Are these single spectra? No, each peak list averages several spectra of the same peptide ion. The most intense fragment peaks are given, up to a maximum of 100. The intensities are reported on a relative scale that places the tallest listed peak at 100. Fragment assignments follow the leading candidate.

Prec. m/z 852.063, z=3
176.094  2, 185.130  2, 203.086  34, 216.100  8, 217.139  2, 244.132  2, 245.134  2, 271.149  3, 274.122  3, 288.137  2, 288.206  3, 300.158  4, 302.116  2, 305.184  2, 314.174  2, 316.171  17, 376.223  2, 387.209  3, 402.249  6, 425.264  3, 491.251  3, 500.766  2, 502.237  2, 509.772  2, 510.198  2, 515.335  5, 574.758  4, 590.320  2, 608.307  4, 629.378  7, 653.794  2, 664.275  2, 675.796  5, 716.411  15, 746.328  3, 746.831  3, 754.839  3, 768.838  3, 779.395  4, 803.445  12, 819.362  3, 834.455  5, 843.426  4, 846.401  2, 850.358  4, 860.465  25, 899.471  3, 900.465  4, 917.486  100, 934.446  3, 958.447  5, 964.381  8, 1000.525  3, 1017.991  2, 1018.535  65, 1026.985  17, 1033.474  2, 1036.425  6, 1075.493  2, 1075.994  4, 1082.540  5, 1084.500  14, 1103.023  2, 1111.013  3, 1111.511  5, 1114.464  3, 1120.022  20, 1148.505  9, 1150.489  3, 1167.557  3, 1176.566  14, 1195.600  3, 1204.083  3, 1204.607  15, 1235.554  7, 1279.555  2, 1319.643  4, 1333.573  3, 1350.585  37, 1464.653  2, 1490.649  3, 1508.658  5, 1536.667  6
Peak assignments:
ion	m/z
internal-LA	185.130
b2	203.086
internal-TGG	216.100
internal-ML-CO	217.139
internal-ML	245.134
internal-DW-CO	274.122
internal-WT	288.137
y2	288.206
internal-LAD	300.158
internal-DW	302.116
b3	316.171
b4	387.209
y3	402.249
y10-H2O²⁺	500.766
b5	502.237
y10²⁺	509.772
y4	515.335
y5	629.378
b12²⁺	675.796
y6	716.411
b13²⁺	768.838
y7	803.445
b14²⁺	819.362
b8	843.426
parent-NH3³⁺	846.401
y8	860.465
y9-H2O	899.471
y9-NH3	900.465
y9	917.486
y16²⁺	934.446
b9	958.447
y10-H2O	1000.525
y10	1018.535
y18²⁺	1026.985
y19-H2O²⁺	1075.493
y19-NH3²⁺	1075.994
y19²⁺	1084.500
y20-H2O²⁺	1111.013
y20-NH3²⁺	1111.511
y20²⁺	1120.022
y21-H2O²⁺	1167.557
y21²⁺	1176.566
y11	1204.607
b11	1235.554
y12	1319.643
b12	1350.585
a13	1508.658
b13	1536.667
Putative peptide: AMLADGQRDYNDWTGGSSNLNIR - 99%
Elemental formula: C106H164N34O38S | Intensity explained: 82% | Bonds covered: 18 of 22

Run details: The origin of the sample is Escherichia coli. Precursor fragmentation: HCD.